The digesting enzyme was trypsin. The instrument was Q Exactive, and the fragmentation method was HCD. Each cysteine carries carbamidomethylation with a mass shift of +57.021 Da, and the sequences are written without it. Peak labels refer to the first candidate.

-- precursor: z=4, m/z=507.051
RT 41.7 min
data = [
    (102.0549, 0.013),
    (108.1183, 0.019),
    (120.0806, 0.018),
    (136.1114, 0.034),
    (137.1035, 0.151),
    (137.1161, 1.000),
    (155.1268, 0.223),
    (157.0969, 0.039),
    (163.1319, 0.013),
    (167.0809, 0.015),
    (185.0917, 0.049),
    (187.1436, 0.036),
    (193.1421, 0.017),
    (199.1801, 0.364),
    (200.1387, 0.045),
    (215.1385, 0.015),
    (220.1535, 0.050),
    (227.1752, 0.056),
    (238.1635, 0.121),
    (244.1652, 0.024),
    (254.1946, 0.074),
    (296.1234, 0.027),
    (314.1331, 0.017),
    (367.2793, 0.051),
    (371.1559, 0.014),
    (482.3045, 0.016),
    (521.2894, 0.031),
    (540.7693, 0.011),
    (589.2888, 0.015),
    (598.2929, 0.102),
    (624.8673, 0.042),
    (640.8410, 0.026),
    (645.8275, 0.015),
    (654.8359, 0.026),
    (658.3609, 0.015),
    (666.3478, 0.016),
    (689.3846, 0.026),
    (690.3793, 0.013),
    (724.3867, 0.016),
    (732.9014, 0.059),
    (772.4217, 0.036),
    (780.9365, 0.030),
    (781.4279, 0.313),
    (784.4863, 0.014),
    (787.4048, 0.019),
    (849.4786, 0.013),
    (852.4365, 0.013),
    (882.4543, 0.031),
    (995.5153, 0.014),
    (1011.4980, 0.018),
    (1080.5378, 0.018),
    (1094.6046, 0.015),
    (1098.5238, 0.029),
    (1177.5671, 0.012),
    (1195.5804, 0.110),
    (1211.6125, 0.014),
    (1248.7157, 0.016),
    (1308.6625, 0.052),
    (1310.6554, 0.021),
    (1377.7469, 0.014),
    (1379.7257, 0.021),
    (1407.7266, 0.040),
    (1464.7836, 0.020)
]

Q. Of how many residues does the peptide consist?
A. Number of residues: 18.

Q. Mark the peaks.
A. {"155.13": "y1", "254.19": "y2", "367.28": "y3", "482.30": "y4", "1248.72": "y11", "624.87": "y11++", "1377.75": "y12", "689.38": "y12++", "1464.78": "y13", "732.90": "y13++", "781.43": "y14++", "521.29": "y14+++", "849.48": "y15++", "227.18": "b2", "137.12": "y1-H2O", "724.39": "y13-NH3++", "772.42": "y14-H2O++", "199.18": "a2", "296.12": "internal-PSE-H2O", "314.13": "internal-PSE", "371.16": "internal-PSEG", "102.05": "E immonium"}

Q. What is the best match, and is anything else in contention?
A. LITK[Label:13C(6)15N(2)]PSEGTTLR[Label:13C(6)15N(4)]VEDLVK[Label:13C(6)15N(2)]
Reliability: almost certain, 99%

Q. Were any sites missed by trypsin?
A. No, none.

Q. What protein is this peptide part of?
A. Double-strand break repair protein MRE11 (MRE11, P49959), residues 417 to 434.

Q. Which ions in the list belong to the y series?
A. y1, y2, y3, y4, y11, y12, y13, y14 and y15.